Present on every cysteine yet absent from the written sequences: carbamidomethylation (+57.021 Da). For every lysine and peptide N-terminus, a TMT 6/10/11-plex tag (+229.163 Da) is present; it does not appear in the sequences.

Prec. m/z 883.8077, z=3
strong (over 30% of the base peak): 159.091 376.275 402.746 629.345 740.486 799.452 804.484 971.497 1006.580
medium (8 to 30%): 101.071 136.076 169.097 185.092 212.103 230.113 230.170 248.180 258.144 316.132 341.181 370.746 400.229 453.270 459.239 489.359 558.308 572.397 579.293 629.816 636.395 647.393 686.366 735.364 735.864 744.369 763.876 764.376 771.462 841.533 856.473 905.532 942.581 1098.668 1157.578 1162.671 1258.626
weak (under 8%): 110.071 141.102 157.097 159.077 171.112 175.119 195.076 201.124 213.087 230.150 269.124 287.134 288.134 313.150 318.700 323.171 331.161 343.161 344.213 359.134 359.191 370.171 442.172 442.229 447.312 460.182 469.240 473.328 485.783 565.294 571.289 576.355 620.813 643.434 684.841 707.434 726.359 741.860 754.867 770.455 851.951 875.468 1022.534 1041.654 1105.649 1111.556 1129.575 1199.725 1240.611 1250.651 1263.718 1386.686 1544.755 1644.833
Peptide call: NDVAGLGDWTQTGVTTPAM[Oxidation]LK
Reliability: 0.99
Theoretical neutral mass: 2648.3885 Da
Matched intensity: 76%
Bonds covered: 20 of 20
Order not shown by the fragments: none
Assignments: 376.275 [y1], 489.359 [y2], 636.395 [y3], 318.700 [y3²⁺], 707.434 [y4], 804.484 [y5], 402.746 [y5²⁺], 905.532 [y6], 453.270 [y6²⁺], 1006.580 [y7], 1105.649 [y8], 1162.671 [y9], 1263.718 [y10], 344.213 [b1], 459.239 [b2], 558.308 [b3], 629.345 [b4], 686.366 [b5], 799.452 [b6], 856.473 [b7], 971.497 [b8], 1157.578 [b9], 1258.626 [b10], 1386.686 [b11], 1544.755 [b13], 572.397 [y3-CH4SO], 643.434 [y4-CH4SO], 740.486 [y5-CH4SO], 370.746 [y5-CH4SO²⁺], 841.533 [y6-CH4SO], 942.581 [y7-CH4SO], 1041.654 [y8-CH4SO], 1098.668 [y9-CH4SO], 1199.725 [y10-CH4SO], 1240.611 [b10-H2O], 141.102 [internal PA-CO], 157.097 [internal GV], 159.077 [internal TG], 169.097 [internal PA], 171.112 [internal VA], 201.124 [internal VT], 212.103 [internal TQ-H2O], 230.113 [internal TQ], 258.144 [internal TGV], 269.124 [internal QTG-H2O], 287.134 [internal QTG], 288.134 [internal WT], 313.150 [internal TQT-H2O], 316.132 [internal PAM[Oxidation]], 331.161 [internal TQT], 343.161 [internal DVAG], 359.134 [internal GDW], 359.191 [internal TGVT], 460.182 [internal GDWT], 101.071 [Imm-Q], 159.091 [Imm-W], 230.170 [tag ion]
Apparently also in the isolation window: AGYTTIDALDYSEDM[Oxidation]LAEAK (3+, m/z 884.45): 447.312 [y2], 576.355 [y3], 647.393 [y4], 1022.534 [b8], 1250.651 [b10]

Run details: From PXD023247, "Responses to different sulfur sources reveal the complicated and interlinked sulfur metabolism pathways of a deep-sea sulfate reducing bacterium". The biological source of the sample is Oceanidesulfovibrio marinus. Recorded for this sample: run type: fraction series; strain: CS1; material: cells. The protease here was trypsin. Fragmentation was carried out by HCD, with Q Exactive Plus as the instrument.